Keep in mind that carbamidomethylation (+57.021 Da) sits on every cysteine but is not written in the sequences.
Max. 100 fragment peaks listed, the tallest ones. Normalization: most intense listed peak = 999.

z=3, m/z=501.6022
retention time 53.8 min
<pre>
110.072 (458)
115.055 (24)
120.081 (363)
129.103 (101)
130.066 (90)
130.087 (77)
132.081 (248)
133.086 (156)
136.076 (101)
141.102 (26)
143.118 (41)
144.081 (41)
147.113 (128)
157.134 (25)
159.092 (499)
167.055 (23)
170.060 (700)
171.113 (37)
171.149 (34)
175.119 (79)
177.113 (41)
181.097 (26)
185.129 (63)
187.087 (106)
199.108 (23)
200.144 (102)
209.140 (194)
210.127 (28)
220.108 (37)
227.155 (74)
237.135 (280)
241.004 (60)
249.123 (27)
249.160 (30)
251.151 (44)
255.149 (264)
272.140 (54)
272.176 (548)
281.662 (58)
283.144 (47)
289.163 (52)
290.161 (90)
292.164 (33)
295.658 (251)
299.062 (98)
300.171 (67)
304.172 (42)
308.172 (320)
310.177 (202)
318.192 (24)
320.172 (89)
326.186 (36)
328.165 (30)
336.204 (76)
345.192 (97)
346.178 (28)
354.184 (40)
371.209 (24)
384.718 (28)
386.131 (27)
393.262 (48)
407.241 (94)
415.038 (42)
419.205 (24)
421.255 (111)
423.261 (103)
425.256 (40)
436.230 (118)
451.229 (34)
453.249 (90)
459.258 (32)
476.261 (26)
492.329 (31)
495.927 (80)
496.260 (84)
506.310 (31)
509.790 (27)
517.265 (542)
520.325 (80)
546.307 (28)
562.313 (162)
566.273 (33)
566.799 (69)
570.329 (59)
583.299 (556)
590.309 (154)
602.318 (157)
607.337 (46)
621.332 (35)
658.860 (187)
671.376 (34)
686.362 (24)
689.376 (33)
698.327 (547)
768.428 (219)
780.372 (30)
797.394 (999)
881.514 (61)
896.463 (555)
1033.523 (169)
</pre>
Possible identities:
  WIAVHVVDFFNR, 0.99
Modifications: none | Elemental formula: C73H103N19O16 | Monoisotopic mass: 1501.7830 Da | Bond coverage: 11 of 11 | Taxon: Homo sapiens | Measured neutral mass: 1501.785 Da
Ion assignments: y1 at 175.119, y2 at 289.163, y3 at 436.230, y4 at 583.299, y5 at 698.327, y6 at 797.394, y7 at 896.463, y8 at 1033.523, y8++ at 517.265, y9++ at 566.799, y10++ at 602.318, y11++ at 658.860, b2 at 300.171, b3 at 371.209, b5 at 607.337, b5++ at 304.172, y3-NH3 at 419.205, y4-NH3 at 566.273, y6-NH3 at 780.372, a2 at 272.176, prec-NH3+++ at 495.927, AV-CO internal at 143.118, IA-CO internal at 157.134, AV internal at 171.113, IA internal at 185.129, VH-CO internal at 209.140, VH internal at 237.135, AVH internal at 308.172, VHV internal at 336.204, AVHV internal at 407.241, IAVH internal at 421.255, HVVD internal at 451.229, Imm-H at 110.072, Imm-F at 120.081, Imm-W at 159.092, prec-NH3+++ iso1 at 496.260

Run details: Species: Homo sapiens. The fragmentation method was HCD.